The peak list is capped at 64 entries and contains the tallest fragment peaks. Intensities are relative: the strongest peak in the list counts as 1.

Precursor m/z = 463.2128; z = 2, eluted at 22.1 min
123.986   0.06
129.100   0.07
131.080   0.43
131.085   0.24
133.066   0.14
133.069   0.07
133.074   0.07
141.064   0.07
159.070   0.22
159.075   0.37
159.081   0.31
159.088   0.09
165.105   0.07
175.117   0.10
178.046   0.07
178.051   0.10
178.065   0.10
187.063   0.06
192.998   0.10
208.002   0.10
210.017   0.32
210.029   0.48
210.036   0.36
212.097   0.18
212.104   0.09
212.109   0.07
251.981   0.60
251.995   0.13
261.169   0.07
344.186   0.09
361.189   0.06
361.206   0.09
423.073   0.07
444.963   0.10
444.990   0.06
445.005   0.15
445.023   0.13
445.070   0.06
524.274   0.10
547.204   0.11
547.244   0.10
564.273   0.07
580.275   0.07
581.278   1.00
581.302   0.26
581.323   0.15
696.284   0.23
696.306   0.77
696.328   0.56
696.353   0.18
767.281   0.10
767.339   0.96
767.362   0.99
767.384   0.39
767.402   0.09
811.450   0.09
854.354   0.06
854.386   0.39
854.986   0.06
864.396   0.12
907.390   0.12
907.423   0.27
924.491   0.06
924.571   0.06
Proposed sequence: ASADGYWR (confident, 99%)
Mods: none
Chemical formula: C41H56N12O13
Monoisotopic mass: 924.4090 Da
Share of listed intensity explained: 30%
Bond coverage: 4 of 7
Measured neutral mass: 924.411 Da
Peak labels:
123.986   0.06 none
129.100   0.07 none
131.080   0.43 a2
131.085   0.24 none
133.066   0.14 none
133.069   0.07 none
133.074   0.07 none
141.064   0.07 b2-H2O
159.070   0.22 none
159.075   0.37 b2
159.081   0.31 none
159.088   0.09 immonium W
165.105   0.07 none
175.117   0.10 y1
178.046   0.07 none
178.051   0.10 none
178.065   0.10 none
187.063   0.06 none
192.998   0.10 none
208.002   0.10 none
210.017   0.32 none
210.029   0.48 none
210.036   0.36 none
212.097   0.18 none
212.104   0.09 b3-H2O
212.109   0.07 none
251.981   0.60 none
251.995   0.13 none
261.169   0.07 none
344.186   0.09 none
361.189   0.06 none
361.206   0.09 none
423.073   0.07 none
444.963   0.10 none
444.990   0.06 none
445.005   0.15 none
445.023   0.13 none
445.070   0.06 none
524.274   0.10 none
547.204   0.11 b6-H2O
547.244   0.10 none
564.273   0.07 none
580.275   0.07 none
581.278   1.00 y4
581.302   0.26 none
581.323   0.15 none
696.284   0.23 none
696.306   0.77 y5
696.328   0.56 none
696.353   0.18 none
767.281   0.10 none
767.339   0.96 y6
767.362   0.99 none
767.384   0.39 none
767.402   0.09 none
811.450   0.09 none
854.354   0.06 none
854.386   0.39 none
854.986   0.06 none
864.396   0.12 none
907.390   0.12 none
907.423   0.27 none
924.491   0.06 none
924.571   0.06 none

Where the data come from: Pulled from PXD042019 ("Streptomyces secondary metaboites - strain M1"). Derived from Streptomyces globisporus. Recorded for this sample: strain: M1 (rhizosphere isolate); material: mycelium (intracellular proteins); time: 3 days; extract: tryptic/Lys-C peptides of TCA-precipitated protein. The digestion used trypsin. Instrument used: TripleTOF 5600.